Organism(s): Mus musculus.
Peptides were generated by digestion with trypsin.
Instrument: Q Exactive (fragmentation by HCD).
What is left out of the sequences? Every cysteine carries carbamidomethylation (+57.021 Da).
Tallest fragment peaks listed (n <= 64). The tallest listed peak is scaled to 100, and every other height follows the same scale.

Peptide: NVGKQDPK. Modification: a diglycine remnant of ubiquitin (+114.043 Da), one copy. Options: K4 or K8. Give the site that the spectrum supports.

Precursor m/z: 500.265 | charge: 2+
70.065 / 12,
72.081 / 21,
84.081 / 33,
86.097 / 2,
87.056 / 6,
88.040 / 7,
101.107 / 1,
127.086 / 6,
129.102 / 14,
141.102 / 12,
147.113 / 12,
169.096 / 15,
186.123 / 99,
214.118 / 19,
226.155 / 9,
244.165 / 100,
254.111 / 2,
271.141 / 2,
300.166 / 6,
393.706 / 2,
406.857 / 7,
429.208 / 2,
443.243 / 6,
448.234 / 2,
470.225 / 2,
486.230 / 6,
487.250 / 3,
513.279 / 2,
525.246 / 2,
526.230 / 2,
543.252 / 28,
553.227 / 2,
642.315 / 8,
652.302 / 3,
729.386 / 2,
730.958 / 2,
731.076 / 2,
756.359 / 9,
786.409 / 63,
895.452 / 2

Site = K4; peptide = NVGK(+114.04)QDPK. Placement on K4 fits y1 at 147.113, y2 at 244.165 and b6 at 756.359; placement on K8 does not.

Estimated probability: 0.99
Assignments:
m/z 70.065: imm(P)
m/z 72.081: imm(V)
m/z 84.081: imm(K-NH3)
m/z 87.056: a1
m/z 88.040: imm(D)
m/z 101.107: imm(K)
m/z 129.102: y1-H2O
m/z 147.113: y1
m/z 186.123: a2
m/z 214.118: b2
m/z 226.155: y2-H2O
m/z 244.165: y2
m/z 254.111: b3-NH3
m/z 271.141: b3
m/z 300.166: int. GK(+114.04)
m/z 393.706: y6 2+
m/z 443.243: y7 2+
m/z 470.225: y4-NH3
m/z 486.230: int. K(+114.04)QD
m/z 487.250: y4
m/z 513.279: b4
m/z 543.252: int. GK(+114.04)QD
m/z 729.386: y5
m/z 756.359: b6
m/z 786.409: y6